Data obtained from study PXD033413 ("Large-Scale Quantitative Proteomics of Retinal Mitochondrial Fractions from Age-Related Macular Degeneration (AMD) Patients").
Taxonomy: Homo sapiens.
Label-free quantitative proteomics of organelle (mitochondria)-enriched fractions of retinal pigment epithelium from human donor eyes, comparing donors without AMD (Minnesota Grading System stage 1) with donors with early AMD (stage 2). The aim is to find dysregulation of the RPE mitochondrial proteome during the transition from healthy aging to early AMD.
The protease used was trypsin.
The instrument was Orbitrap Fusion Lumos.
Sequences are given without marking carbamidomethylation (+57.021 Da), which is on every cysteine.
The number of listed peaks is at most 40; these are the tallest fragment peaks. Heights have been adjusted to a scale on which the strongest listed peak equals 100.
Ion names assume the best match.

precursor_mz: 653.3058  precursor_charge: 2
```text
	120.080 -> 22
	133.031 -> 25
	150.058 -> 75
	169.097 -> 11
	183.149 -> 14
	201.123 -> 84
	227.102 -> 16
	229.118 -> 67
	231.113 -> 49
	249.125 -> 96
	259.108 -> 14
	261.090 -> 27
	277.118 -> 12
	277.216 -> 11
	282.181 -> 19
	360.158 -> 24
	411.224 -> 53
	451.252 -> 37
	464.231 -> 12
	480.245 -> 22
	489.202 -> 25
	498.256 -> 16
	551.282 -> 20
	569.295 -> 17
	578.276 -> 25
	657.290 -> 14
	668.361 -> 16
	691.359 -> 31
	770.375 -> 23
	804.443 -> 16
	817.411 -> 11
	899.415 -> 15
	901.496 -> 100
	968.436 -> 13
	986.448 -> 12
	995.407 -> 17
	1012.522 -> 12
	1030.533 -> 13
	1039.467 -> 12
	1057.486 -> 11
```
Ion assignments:
150.058 y1 +M
249.125 y2 +V
817.411 y8
229.118 b2 +DL
360.158 b3 +M
489.202 b4 +E
657.290 b6 +PA
770.375 b7 +L
899.415 b8 +E
986.448 b9 +S
1057.486 b10 +A
968.436 b9-H2O
1039.467 b10-H2O
201.123 a2
169.097 int(PA)
227.102 int(EP)
261.090 int(ME)
282.181 int(PAL)
411.224 int(EPAL)
498.256 int(PALES)
569.295 int(PALESA)
Leading candidate: DLMEPALESAVM (prob. 99%)
Modifications: none; Molecular formula: C55H92N12O20S2; Calculated monoisotopic mass: 1304.5992 Da; Cleavages seen: 9 of 11; Protein's organism: Homo sapiens; Precursor neutral mass: 1304.597 Da; Specificity: one end was not made by the enzyme